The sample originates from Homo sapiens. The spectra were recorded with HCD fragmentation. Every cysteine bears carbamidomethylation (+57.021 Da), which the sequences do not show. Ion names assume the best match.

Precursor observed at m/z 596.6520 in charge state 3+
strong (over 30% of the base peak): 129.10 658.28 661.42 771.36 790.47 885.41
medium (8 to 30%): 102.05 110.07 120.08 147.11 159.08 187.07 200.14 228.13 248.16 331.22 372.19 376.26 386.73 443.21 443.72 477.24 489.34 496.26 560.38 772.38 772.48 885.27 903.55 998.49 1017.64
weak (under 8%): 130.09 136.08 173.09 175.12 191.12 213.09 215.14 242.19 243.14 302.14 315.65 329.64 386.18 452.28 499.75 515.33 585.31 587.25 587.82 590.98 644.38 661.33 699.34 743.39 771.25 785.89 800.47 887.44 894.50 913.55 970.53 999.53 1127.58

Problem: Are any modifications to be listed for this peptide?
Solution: No.

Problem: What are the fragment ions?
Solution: 147.11 is y1, 248.16 is y2, 376.26 is y3, 489.34 is y4, 560.38 is y5, 661.42 is y6, 331.22 is y6++, 790.47 is y7, 903.55 is y8, 452.28 is y8++, 187.07 is b2, 658.28 is b6, 329.64 is b6++, 771.36 is b7, 386.18 is b7++, 885.41 is b8, 443.21 is b8++, 998.49 is b9, 499.75 is b9++, 129.10 is y1-H2O, 130.09 is y1-NH3, 386.73 is y7-H2O++, 159.08 is a2, 590.98 is precursor-NH3+++, 173.09 is int. TA, 200.14 is int. LN-CO, 215.14 is int. IE-CO, 228.13 is int. LN, 242.19 is int. IK, 243.14 is int. IE, 102.05 is immonium E

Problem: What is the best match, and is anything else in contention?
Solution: DAERDALNIETAIKTK (prob. 0.99)

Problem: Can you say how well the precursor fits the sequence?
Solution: Calc. m/z 596.6548, error -4.6 ppm.